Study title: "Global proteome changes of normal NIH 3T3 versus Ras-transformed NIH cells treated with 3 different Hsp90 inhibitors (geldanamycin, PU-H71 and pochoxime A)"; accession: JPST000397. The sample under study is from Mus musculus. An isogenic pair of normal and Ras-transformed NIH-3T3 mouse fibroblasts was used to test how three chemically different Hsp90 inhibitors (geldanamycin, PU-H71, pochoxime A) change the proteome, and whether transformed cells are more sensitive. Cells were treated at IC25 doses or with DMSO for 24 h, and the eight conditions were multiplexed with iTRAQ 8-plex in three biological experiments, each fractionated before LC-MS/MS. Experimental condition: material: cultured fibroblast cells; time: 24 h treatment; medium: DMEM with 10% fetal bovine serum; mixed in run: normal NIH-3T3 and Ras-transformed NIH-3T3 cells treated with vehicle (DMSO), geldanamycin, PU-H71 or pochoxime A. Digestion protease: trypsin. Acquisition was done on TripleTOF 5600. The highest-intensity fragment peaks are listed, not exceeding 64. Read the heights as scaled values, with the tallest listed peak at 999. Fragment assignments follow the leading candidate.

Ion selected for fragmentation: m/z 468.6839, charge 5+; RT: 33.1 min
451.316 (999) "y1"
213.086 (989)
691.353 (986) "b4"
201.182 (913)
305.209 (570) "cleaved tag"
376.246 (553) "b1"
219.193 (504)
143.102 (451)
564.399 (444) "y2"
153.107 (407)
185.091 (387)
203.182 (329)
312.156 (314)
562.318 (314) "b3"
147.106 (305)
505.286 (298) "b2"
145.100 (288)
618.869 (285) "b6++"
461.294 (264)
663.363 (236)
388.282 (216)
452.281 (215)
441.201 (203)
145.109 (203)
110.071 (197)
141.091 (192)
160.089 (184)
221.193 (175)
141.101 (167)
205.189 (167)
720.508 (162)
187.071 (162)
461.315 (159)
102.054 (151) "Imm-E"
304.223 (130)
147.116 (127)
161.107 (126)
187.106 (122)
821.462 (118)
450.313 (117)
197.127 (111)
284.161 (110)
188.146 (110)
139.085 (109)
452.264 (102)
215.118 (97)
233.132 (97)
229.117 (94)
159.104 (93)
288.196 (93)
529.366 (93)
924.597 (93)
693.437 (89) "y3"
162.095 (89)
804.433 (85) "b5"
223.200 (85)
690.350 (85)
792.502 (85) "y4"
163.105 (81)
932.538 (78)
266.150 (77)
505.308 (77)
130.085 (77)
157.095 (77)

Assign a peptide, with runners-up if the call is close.
  (itraq8)-AEGEIK(itraq8)VPDVELK(itraq8), 0.99

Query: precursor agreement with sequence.
Compared with the calculated m/z (468.6848), the error amounts to -1.9 ppm.

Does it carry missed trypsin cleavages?
1, after K6.

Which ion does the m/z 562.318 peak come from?
Ion b3 is the peak at m/z 562.318: the first 3 residues (AEG), charge 1+.

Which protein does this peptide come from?
AHNAK nucleoprotein (Ahnak, E9Q616), residues 842 to 854.